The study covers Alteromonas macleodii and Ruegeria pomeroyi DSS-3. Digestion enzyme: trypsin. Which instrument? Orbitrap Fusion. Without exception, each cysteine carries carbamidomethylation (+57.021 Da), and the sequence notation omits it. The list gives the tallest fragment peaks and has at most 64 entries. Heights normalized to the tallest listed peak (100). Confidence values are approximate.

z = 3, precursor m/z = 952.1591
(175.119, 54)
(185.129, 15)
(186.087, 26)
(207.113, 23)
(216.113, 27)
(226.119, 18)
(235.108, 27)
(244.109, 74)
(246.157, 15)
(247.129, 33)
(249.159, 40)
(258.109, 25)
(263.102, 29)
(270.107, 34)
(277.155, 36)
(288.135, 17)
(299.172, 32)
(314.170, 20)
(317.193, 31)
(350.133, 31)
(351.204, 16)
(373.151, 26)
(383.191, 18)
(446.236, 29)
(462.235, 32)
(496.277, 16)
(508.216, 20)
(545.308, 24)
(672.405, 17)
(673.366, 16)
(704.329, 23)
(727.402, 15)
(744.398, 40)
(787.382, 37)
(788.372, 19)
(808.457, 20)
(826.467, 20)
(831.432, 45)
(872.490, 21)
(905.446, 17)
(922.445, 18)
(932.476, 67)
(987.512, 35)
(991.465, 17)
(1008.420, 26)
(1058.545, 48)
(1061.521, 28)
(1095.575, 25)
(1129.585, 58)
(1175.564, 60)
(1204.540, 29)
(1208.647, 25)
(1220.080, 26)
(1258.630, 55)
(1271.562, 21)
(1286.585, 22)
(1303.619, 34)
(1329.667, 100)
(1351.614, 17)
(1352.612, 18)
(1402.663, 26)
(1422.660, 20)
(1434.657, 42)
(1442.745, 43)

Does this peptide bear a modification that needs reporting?
No modification to report.

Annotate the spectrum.
175.119 -> y1 +R; 246.157 -> y2 +A; 317.193 -> y3 +A; 446.236 -> y4 +E; 545.308 -> y5 +V; 673.366 -> y6 +Q; 744.398 -> y7 +A; 831.432 -> y8 +S; 932.476 -> y9 +T; 1061.521 -> y10 +E; 1175.564 -> y11 +N; 1303.619 -> y12 +Q; 1434.657 -> y13 +M; 826.467 -> b9; 1095.575 -> b12 +PGD; 1208.647 -> b13 +L; 1286.585 -> y12-NH3; 226.119 -> b3-H2O; 808.457 -> b9-H2O; 258.109 -> internal-DAA; 270.107 -> internal-PGD; 299.172 -> internal-AQV; 383.191 -> internal-PGDL; 496.277 -> internal-PGDLL

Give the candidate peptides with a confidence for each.
VGSVLLDAAPGDLLVMQNETSAQVEAAR [secure, 99%]
Further peaks fit a co-eluting peptide: YLGQIAEAADEAAIEAIR, 2+, precursor 952.49. Ions: 277.155 -> b2; 462.235 -> b4; 672.405 -> y6; 987.512 -> y9; 1058.545 -> y10; 1129.585 -> y11; 1258.630 -> y12; 1329.667 -> y13; 1442.745 -> y14